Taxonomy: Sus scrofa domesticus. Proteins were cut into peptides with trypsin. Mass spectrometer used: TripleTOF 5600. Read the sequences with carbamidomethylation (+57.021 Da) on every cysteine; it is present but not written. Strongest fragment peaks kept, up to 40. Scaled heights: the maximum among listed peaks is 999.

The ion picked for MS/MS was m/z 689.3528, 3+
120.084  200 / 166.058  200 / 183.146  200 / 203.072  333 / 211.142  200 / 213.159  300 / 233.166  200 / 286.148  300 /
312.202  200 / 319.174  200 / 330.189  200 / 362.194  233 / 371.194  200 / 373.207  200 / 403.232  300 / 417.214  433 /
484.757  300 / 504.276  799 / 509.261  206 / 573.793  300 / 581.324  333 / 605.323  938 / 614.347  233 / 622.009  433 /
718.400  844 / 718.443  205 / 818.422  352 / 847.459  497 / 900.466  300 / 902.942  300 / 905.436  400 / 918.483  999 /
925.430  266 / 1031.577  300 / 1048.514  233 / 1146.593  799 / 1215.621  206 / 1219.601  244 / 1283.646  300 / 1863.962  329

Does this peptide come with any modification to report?
None to report.

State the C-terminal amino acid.
R (arginine).

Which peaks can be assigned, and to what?
403.23 is y3; 504.28 is y4; 605.32 is y5; 718.40 is y6; 847.46 is y7; 918.48 is y8; 1031.58 is y9; 1146.59 is y10; 573.79 is y10++; 1283.65 is y11; 1863.96 is y16; 1219.60 is b11; 900.47 is y8-H2O; 818.42 is y14-H2O++; 211.14 is internal PI; 581.32 is internal PIQEL

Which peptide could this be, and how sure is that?
#1 SDPIQELHDLAEITTLDR [99%]

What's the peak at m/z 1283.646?
At m/z 1283.646: y11, corresponding to the last 11 residues (HDLAEITTLDR), charge 1+.

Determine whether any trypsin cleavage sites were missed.
None.

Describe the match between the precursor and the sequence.
Computed m/z 689.3515, giving +1.8 ppm error.

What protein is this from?
Endoplasmic reticulum protein 44 (ERP44, A0A8D0LYY0), residues 141 to 158; it is shared, with other genes numbering 2.